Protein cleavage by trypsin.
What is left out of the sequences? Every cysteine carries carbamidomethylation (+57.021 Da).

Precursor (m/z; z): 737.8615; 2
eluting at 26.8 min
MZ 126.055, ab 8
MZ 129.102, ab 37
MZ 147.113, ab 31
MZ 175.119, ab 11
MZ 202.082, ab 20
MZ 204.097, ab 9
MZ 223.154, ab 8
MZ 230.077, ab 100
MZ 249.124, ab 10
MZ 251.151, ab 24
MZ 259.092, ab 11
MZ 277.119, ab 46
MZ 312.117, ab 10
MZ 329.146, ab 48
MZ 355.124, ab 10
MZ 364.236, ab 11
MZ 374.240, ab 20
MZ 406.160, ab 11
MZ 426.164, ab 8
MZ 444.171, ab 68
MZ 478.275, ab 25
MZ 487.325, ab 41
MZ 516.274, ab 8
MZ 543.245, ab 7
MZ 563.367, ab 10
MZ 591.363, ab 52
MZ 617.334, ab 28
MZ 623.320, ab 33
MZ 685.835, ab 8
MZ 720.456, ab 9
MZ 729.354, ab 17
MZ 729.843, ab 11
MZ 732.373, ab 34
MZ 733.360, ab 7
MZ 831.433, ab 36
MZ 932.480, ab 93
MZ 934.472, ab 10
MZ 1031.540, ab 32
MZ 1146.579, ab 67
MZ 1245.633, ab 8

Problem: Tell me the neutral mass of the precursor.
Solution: Result 1473.708 Da; calc: (m/z − 1.00728) × 2.

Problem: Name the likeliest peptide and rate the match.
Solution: NDVDVTVDNRAEK, 99%

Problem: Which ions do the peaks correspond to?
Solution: [(129.102, "y1-H2O"), (147.113, "y1"), (202.082, "a2"), (230.077, "b2"), (312.117, "b3-NH3"), (329.146, "b3"), (426.164, "b4-H2O"), (444.171, "b4"), (516.274, "y9^2+"), (543.245, "b5"), (617.334, "y5"), (623.320, "y11^2+"), (729.354, "p-NH3^2+"), (732.373, "y6"), (831.433, "y7"), (932.480, "y8"), (1031.540, "y9"), (1146.579, "y10"), (1245.633, "y11")]